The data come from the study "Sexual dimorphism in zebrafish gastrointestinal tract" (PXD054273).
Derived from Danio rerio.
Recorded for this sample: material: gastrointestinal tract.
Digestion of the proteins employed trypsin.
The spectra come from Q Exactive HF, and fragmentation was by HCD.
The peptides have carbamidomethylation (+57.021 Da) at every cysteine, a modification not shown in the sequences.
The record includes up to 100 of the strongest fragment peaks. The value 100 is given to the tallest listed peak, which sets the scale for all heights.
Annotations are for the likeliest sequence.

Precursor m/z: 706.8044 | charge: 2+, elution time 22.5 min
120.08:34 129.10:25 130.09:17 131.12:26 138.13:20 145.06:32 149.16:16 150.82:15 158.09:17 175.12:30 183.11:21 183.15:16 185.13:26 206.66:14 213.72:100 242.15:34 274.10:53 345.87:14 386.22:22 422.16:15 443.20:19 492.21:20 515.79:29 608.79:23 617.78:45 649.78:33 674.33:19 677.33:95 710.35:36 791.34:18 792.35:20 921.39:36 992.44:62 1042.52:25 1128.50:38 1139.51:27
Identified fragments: 677.33 (y6), 792.35 (y7), 921.39 (y8), 992.44 (y9), 1139.51 (y10), 145.06 (b2), 274.10 (b3), 492.21 (b5), 129.10 (y1-H2O), 130.09 (y1-NH3), 120.08 (imm F)
Suggested sequence: SGEFAEDPCSSVK
Match probability: 99%
Mods: only the fixed ones
Calculated monoisotopic mass: 1411.5926 Da
Bond coverage: 6 of 12
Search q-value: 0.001
Organism: Danio rerio
Neutral mass: 1411.594 Da
Termini: one end was not made by the enzyme